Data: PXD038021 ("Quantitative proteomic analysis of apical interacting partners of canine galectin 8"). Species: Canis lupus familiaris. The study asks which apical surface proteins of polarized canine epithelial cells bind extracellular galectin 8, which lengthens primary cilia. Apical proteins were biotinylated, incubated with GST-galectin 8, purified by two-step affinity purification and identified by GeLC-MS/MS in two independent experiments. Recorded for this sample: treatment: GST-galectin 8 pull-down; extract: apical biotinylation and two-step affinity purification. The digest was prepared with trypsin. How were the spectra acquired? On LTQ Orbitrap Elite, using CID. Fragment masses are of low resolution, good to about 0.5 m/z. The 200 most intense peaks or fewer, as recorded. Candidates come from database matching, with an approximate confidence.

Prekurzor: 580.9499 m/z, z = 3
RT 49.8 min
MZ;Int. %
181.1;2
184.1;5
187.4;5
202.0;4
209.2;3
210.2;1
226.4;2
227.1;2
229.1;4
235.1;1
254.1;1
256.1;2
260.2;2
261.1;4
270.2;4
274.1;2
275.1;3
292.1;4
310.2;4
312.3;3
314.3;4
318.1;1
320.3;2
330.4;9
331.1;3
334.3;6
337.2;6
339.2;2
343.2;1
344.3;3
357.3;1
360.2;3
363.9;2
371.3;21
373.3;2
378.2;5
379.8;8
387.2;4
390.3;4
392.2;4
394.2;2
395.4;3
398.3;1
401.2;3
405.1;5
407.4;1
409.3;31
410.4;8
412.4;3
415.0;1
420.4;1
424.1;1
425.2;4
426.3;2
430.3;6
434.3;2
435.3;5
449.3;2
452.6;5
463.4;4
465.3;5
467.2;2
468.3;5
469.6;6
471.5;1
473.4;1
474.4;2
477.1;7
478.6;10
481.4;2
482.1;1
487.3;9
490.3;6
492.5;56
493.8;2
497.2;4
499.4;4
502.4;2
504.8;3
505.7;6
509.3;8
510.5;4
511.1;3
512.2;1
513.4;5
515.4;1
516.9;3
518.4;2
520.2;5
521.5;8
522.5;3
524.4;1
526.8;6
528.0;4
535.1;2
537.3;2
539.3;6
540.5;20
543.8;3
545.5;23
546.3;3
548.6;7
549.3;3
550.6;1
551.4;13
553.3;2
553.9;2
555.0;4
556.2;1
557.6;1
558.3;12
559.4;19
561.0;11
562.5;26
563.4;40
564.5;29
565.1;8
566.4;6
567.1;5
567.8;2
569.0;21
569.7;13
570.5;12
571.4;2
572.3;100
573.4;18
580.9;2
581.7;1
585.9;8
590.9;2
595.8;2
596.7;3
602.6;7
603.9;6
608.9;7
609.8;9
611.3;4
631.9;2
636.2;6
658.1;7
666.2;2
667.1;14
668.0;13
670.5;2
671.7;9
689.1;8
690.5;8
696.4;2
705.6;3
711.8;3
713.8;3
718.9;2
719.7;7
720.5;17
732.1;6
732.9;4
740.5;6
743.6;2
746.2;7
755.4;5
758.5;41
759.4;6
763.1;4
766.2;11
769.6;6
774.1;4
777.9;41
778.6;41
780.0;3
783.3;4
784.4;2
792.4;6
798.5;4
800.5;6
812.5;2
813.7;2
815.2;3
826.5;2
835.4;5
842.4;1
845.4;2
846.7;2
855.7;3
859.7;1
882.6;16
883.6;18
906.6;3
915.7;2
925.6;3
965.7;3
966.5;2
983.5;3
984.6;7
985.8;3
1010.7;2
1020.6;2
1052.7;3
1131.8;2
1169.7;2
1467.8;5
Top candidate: ADDVRPEVTWYFSR [0.99]
Molecular formula: C79H113N21O24 | Calculated mass: 1739.8267 Da | Precursor mass error: +0.7 ppm | Share of listed intensity explained: 27%
Peak assignments: {"572.3": "y4+", "492.5": "b9++", "777.9": "y12++", "758.5": "y5+", "409.3": "y3+", "573.4": "y4+ iso1", "720.5": "y11++", "882.6": "b8+", "667.1": "b11++", "410.4": "y3+ iso1", "759.4": "y5+ iso1", "401.2": "b4+"}